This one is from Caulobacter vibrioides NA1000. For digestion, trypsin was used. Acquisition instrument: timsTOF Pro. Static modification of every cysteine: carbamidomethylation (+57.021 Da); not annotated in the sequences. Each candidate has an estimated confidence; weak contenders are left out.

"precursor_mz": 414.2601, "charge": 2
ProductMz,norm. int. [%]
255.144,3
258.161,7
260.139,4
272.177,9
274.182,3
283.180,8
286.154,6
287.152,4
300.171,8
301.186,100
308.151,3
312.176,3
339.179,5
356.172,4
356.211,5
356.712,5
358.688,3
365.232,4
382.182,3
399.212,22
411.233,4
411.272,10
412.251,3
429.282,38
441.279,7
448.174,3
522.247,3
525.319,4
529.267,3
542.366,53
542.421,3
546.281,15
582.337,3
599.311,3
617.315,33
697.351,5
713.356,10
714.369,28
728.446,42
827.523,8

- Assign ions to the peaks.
  301.186 y3, 429.282 y4, 542.366 y5, 728.446 y6, 286.154 b2, 411.272 y4-H2O, 412.251 y4-NH3, 356.211 y6-NH3++, 258.161 a2, 272.177 int WI-CO, 300.171 int WI, 525.319 int WIKP

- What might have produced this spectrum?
  1. VWIKPGK [almost certain]

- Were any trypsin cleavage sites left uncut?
  No missed sites.

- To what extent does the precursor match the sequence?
  The deviation from the calculated m/z of 414.2605 is -1.0 ppm.

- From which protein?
  Small ribosomal subunit protein uS9 (rpsI, B8H554), residues 46 to 52.